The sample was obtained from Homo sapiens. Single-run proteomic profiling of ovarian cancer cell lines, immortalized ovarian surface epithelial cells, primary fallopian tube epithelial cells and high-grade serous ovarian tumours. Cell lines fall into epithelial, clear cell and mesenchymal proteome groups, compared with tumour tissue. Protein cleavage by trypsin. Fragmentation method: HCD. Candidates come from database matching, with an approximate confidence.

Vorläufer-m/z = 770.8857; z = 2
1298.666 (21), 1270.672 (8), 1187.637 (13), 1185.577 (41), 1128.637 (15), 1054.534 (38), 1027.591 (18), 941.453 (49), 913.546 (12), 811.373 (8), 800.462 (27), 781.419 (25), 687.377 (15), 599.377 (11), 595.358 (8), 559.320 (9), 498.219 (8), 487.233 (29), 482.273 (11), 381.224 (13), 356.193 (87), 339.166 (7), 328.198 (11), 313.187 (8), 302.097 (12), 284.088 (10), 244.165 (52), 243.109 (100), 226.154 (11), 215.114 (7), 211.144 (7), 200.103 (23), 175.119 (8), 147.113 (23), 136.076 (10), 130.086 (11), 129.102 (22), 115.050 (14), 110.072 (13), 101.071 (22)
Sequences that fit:
#1 (carb)-AQIMLC(cam)GEITHPK - near certain, 99%
Mods: carbamylation on the N-terminus and carbamidomethylation on C6; Calculated monoisotopic mass: 1539.7538 Da; Mass error: +2.0 ppm; Explained intensity: 74%; Cleavages seen: 11 of 12; From protein: SPATS2-like protein (SPATS2L, Q9NUQ6); Protein's organism: Homo sapiens; Order not shown by the fragments: G7-E8
Fragment ions:
m/z 101.071: Q immonium
m/z 110.072: H immonium
m/z 115.050: b1
m/z 129.102: y1-H2O
m/z 130.086: y1-NH3
m/z 147.113: y1
m/z 215.114: a2
m/z 226.154: y2-H2O
m/z 243.109: b2
m/z 244.165: y2
m/z 328.198: a3
m/z 339.166: b3-NH3
m/z 356.193: b3
m/z 381.224: y3
m/z 482.273: y4
m/z 487.233: b4
m/z 595.358: y5
m/z 781.419: y7
m/z 941.453: y8
m/z 1054.534: y9
m/z 1185.577: y10
m/z 1298.666: y11